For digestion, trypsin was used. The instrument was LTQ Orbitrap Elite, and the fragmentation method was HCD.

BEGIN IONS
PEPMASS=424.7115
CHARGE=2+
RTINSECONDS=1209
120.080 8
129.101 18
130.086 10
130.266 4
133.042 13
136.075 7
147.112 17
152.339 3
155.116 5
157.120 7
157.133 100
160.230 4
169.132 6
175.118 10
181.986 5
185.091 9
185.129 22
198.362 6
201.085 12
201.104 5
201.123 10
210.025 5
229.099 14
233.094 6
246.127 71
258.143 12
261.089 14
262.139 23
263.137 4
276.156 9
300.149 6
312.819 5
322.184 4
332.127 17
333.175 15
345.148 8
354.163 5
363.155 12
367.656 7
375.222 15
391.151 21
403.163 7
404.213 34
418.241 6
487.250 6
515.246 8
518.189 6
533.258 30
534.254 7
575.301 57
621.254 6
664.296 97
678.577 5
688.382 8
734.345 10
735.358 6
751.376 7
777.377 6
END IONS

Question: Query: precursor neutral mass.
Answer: Using (m/z − 1.00728) × 2, the mass is 847.408 Da.

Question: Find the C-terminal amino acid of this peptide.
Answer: Lysine, K.

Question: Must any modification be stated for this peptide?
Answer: None to report.

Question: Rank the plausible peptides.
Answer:
* AIMEAADK [very strong]

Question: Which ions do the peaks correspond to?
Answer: 157.13 (a2) | 664.30 (y6) | 404.21 (y4) | 533.26 (y5) | 262.14 (y2) | 185.13 (b2) | 129.10 (y1-18) | 147.11 (y1) | 332.13 (internal MEA) | 333.18 (y3) | 261.09 (internal ME) | 201.09 (internal EA) | 130.09 (y1-17) | 515.25 (y5-18) | 403.16 (internal MEAA) | 233.09 (internal ME-28) | 777.38 (y7)

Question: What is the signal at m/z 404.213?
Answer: That's y4 at m/z 404.213, in other words the last 4 residues (AADK), charge 1+.

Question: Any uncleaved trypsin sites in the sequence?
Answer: None were missed.

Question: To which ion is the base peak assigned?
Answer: Peak at m/z 157.133, assigned a2: the first 2 residues (AI), charge 1+, minus CO.